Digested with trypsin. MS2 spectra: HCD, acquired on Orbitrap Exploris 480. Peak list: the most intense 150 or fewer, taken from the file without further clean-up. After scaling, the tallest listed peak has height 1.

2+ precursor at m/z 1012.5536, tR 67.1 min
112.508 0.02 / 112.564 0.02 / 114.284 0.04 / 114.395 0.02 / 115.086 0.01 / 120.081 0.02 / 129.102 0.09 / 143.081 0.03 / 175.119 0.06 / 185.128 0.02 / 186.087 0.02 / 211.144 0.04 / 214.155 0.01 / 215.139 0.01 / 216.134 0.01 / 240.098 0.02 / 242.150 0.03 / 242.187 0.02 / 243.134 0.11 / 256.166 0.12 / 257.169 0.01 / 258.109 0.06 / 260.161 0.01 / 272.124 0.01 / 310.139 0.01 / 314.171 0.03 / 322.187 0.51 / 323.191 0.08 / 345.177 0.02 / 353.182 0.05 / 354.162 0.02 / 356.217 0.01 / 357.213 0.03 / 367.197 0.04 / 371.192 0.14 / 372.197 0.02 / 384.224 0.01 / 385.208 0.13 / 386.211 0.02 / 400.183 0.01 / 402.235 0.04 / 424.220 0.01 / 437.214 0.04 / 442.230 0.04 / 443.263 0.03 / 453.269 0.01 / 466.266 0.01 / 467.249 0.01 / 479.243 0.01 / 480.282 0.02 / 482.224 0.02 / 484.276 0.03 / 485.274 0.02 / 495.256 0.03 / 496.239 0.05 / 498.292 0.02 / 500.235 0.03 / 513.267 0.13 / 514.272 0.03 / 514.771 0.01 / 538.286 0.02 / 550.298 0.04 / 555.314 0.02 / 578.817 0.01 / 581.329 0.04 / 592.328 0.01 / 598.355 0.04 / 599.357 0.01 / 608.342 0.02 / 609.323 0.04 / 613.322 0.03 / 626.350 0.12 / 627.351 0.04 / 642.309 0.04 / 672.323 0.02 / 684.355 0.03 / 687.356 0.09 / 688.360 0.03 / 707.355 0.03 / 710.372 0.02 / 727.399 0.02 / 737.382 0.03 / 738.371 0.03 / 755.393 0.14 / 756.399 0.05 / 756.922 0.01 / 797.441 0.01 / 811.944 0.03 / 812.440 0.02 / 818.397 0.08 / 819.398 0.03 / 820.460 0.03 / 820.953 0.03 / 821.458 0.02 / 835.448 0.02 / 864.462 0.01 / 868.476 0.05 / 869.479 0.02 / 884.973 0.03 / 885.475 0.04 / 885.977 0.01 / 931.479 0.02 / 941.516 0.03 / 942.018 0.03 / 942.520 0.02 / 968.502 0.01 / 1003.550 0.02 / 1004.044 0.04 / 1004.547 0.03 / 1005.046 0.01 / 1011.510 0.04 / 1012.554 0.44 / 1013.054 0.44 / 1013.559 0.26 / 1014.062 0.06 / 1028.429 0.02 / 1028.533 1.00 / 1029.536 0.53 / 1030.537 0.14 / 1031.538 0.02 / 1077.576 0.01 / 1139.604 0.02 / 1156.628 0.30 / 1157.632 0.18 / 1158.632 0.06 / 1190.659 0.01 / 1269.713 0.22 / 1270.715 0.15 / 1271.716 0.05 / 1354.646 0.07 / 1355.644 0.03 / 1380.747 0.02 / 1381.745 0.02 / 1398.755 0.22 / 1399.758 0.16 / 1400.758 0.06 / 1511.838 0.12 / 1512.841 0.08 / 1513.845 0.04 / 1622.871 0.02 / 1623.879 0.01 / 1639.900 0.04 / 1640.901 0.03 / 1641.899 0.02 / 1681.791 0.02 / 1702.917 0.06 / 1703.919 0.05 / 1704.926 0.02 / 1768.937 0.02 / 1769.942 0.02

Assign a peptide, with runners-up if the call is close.
AALEQLELKPIMHLDFR
Confidence in the match: very strong, 99%
Alternative assignments: -

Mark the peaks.
y8 at 1028.533; y8 isotope at 1029.536; y2 at 322.187; precursor++ isotope at 1013.054; precursor++ at 1012.554; y9 at 1156.628; precursor++ 2nd isotope at 1013.559; y11 at 1398.755; y10 at 1269.713; y9 isotope at 1157.632; y11 isotope at 1399.758; y10 isotope at 1270.715; y8 2nd isotope at 1030.537; int. LEQ at 371.192; b7 at 755.393; b5 at 513.267; b4 at 385.208; b3 at 256.166; y12 at 1511.838; b6 at 626.350; int. LE at 243.134; y5 at 687.356; y12 isotope at 1512.841; y6 at 818.397; y2 isotope at 323.191; precursor++ 3rd isotope at 1014.062; y11 2nd isotope at 1400.758; y9 2nd isotope at 1158.632; y1 at 175.119; b15 at 1702.917; int. EQ at 258.109; b8 at 868.476; b7 isotope at 756.399; b5-NH3 at 496.239; y10 2nd isotope at 1271.716; b15 isotope at 1703.919; int. LEQ-H2O at 353.182; precursor-NH3++ at 1004.044; int. PI at 211.144; b4-H2O at 367.197; y3 at 437.214; b6-NH3 at 609.323; y13 at 1639.900; b6 isotope at 627.351; int. ALEQ at 442.230; y4 at 550.298; a6 at 598.355; y14++ isotope at 885.475; y12 2nd isotope at 1513.845; y13 isotope at 1640.901; a4 at 357.213; int. QL at 242.150; y6 isotope at 819.398; precursor-NH3++ isotope at 1004.547; int. LEQL at 484.276; b5-H2O at 495.256; y14++ at 884.973; y15++ isotope at 942.018; int. ALE at 314.171; y13-NH3++ at 811.944; int. PIMHLD at 707.355; int. EQLE at 500.235; b2 at 143.081; y13++ at 820.460; b7-H2O at 737.382; b5 isotope at 514.272; y5 isotope at 688.360; b7-NH3 at 738.371; y15++ at 941.516; a5 at 485.274; int. EQ-H2O at 240.098; y7 at 931.479; int. LK at 242.187; b15 2nd isotope at 1704.926; a7 at 727.399; y13-NH3++ isotope at 812.440; b4 isotope at 386.211; int. LEQ isotope at 372.197; b8 isotope at 869.479; y8 3rd isotope at 1031.538; y11-H2O at 1380.747; precursor-H2O++ at 1003.550; b6-H2O at 608.342; y15++ 2nd isotope at 942.520; y11-H2O isotope at 1381.745; y14 at 1768.937; y13-NH3 at 1622.871; y13 2nd isotope at 1641.899; y9-NH3 at 1139.604; int. AL at 185.128; immonium F at 120.081; y14 isotope at 1769.942; int. LEL at 356.217; int. QL-CO at 214.155; precursor-NH3++ 2nd isotope at 1005.046; int. PIMHL at 592.328; y14++ 2nd isotope at 885.977; y9++ at 578.817; int. LE-CO at 215.139; y13-NH3 isotope at 1623.879; int. PIMH at 479.243; a2 at 115.086; b3 isotope at 257.169; a6 isotope at 599.357

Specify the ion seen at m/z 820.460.
Peak m/z 820.460 -> y13++: the last 13 residues (QLELKPIMHLDFR), charge 2+.